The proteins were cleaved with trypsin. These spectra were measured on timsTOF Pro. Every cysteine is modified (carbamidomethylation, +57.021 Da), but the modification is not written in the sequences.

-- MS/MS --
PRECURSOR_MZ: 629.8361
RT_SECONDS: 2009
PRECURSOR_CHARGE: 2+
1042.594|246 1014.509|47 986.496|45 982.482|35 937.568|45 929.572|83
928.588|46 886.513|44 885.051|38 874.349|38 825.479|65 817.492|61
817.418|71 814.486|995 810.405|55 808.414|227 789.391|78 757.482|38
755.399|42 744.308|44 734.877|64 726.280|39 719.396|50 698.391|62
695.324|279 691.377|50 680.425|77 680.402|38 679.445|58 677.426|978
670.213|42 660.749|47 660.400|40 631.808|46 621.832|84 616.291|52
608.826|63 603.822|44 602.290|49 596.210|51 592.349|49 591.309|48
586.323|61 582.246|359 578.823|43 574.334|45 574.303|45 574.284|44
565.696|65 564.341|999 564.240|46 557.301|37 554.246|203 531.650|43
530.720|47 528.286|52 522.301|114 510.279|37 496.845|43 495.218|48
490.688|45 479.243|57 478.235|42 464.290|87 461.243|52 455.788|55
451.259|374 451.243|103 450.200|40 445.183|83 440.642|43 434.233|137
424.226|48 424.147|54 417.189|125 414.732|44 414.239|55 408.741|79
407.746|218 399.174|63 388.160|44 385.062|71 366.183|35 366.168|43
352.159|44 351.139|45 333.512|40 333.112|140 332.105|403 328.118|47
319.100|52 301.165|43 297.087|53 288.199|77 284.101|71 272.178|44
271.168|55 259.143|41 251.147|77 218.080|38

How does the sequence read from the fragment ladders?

The precursor m/z of 629.8361 at charge 2+ translates to a neutral mass of 1257.658 Da.

In the y series, reading runs from the C-terminus and begins at water plus a proton (19.018):
y2 288.199: +269.181 = a gap, perhaps L/I + R
y3 451.259: +163.060 = Y
y4 564.341: +113.082 = L/I
y5 677.426: +113.085 = L/I
y6 814.486: +137.060 = H
y8 1042.594: +228.108 = a gap, perhaps D + L/I, or E + V, or M + P
From the last y ion to the whole peptide (MH+): 216.07 = a gap, perhaps D + T, or E + S

Stepping through the b ions from the N-terminus, beginning from a proton (1.007):
b(n) 332.105: +331.098 = residues not identified by this step
b(n) 445.183: +113.078 = L/I
b(n) 582.246: +137.063 = H
b(n) 695.324: +113.078 = L/I
b(n) 808.414: +113.090 = L/I
(MH+ - H2O) less the final b ion: 432.24 = residues not identified by this step

b 332.105 plus y 1042.594 differs from the neutral mass plus two protons by 115.03 = D

Sequence with mass gaps: {216.07}DLHLLY{269.181}. Any L could be I.

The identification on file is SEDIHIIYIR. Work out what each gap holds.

The gap of 216.07 is SE, calculated 216.075.
The gap of 269.181 is IR, calculated 269.185.
Calculated mass 1257.672 Da; observed 1257.658 Da.

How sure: probable
Annotated peaks: 251.147 int. IH | 271.168 y2-NH3+ | 288.199 y2+ | 332.105 b3+ | 407.746 y6++ | 434.233 y3-NH3+ | 445.183 b4+ | 451.259 y3+ | 464.290 y7++ | 495.218 int. EDIH | 564.240 b5-H2O+ | 564.341 y4+ | 582.246 b5+ | 586.323 y9++ | 660.400 y5-NH3+ | 677.426 y5+ | 695.324 b6+ | 808.414 b7+ | 814.486 y6+ | 1042.594 y8+